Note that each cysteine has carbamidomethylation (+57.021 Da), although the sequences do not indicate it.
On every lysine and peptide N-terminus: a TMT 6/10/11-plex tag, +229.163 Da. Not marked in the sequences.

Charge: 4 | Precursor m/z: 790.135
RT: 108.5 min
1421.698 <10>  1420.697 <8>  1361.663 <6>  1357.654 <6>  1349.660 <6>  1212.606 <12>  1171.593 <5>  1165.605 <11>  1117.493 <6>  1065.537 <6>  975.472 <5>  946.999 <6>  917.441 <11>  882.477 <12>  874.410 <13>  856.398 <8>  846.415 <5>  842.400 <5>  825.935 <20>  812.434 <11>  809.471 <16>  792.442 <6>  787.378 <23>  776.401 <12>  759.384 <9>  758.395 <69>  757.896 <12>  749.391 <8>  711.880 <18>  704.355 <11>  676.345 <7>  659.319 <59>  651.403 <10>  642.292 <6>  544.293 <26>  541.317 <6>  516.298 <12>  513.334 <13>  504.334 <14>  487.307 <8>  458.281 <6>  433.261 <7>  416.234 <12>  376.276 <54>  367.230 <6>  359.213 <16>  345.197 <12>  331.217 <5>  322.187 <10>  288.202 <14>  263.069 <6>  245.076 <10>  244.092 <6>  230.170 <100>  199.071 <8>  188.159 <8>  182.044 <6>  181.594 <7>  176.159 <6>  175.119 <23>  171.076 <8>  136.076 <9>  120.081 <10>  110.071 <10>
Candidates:
* EGQDQSQDM[+15.9949]ELVETRPSGDGTFQK at M+1 (confidence 0.90)
Formula: C125[13C]8H212N34[15N]2O50S
Backbone bonds with an ion: 17 of 23
Order not fixed by the main ion series: Q7-D8, T14-R15, P16-D19, G20-T21
Assigned peaks:
- 120.081: F immonium
- 230.170: whole tag
- 244.092: QD internal
- 263.069: DM[+15.9949] internal
- 331.217: a(1)
- 359.213: b(1)
- 376.276: y(1)
- 416.234: b(2)
- 487.307: y(2)-17
- 504.334: y(2)
- 516.298: a(3)
- 544.293: b(3)
- 642.292: b(4)-17
- 651.403: y(3)
- 659.319: b(4)
- 711.880: y(11)^2+
- 759.384: a(5)
- 776.401: y(12)^2+
- 787.378: b(5)
- 792.442: y(5)-17
- 809.471: y(5)
- 825.935: y(13)^2+
- 846.415: a(6)
- 856.398: b(6)-18
- 874.410: b(6)
- 882.477: y(14)^2+
- 946.999: y(15)^2+
- 1117.493: b(8)
- 1165.605: y(9)

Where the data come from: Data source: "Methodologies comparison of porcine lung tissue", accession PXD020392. Species: Sus scrofa domesticus. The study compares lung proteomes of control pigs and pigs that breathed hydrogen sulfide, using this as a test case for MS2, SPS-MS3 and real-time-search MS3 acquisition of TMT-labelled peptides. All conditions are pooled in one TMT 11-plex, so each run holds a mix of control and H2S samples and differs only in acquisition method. Sample conditions: material: lung tissue; tmt mix: control and hydrogen sulfide inhalation lung samples; fraction: fraction 4. The peptides result from digestion with trypsin. MS/MS on Orbitrap Fusion Lumos, fragmentation by HCD.